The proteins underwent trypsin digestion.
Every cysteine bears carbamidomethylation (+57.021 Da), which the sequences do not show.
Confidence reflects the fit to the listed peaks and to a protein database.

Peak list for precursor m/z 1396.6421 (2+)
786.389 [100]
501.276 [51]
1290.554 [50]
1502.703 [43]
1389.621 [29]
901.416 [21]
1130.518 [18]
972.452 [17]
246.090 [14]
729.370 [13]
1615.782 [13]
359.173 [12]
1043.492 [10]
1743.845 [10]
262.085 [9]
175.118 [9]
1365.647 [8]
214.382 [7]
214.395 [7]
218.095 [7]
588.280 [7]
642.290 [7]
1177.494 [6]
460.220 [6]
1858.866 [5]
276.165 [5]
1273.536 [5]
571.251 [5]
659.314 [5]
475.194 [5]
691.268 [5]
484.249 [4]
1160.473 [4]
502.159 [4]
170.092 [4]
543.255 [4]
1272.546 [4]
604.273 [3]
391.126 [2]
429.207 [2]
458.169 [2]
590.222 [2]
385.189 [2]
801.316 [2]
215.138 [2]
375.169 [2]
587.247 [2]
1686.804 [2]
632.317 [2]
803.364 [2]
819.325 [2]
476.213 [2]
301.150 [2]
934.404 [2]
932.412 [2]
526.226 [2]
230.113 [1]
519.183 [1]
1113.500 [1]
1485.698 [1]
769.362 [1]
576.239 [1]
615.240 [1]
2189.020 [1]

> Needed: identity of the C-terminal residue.
That is arginine (R).

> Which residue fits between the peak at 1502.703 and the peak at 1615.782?
The gap amounts to 113.079; the matching residue is leucine or isoleucine (L/I) at residue mass 113.084.

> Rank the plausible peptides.
  NMITGAAQM(ox)DGAILVCSAADGPMPQTR - confident, 99%

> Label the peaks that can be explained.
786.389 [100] y7
501.276 [51] y4
1290.554 [50] y12
1502.703 [43] y14
1389.621 [29] y13
901.416 [21] y8
1130.518 [18] y11
972.452 [17] y9
246.090 [14] b2
729.370 [13] y6
1615.782 [13] y15
359.173 [12] b3
1043.492 [10] y10
1743.845 [10] y17
262.085 [9] none
175.118 [9] y1
1365.647 [8] none
214.382 [7] none
214.395 [7] none
218.095 [7] a2
588.280 [7] b6
642.290 [7] b7-NH3
1177.494 [6] b12
460.220 [6] b4
1858.866 [5] y18
276.165 [5] y2
1273.536 [5] none
571.251 [5] b6-NH3
659.314 [5] b7
475.194 [5] none
691.268 [5] none
484.249 [4] y4-NH3
1160.473 [4] b12-NH3
502.159 [4] none
170.092 [4] none
543.255 [4] none
1272.546 [4] none
604.273 [3] none
391.126 [2] internal QM(ox)D
429.207 [2] none
458.169 [2] none
590.222 [2] none
385.189 [2] none
801.316 [2] none
215.138 [2] internal IT
375.169 [2] none
587.247 [2] none
1686.804 [2] none
632.317 [2] y5
803.364 [2] none
819.325 [2] none
476.213 [2] none
301.150 [2] internal TGAA
934.404 [2] b9
932.412 [2] none
526.226 [2] none
230.113 [1] internal QT
519.183 [1] none
1113.500 [1] y11-NH3
1485.698 [1] b15-NH3
769.362 [1] b8-H2O
576.239 [1] none
615.240 [1] none
2189.020 [1] none

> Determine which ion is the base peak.
m/z 786.389 = y7; the last 7 residues (GPMPQTR), charge 1+.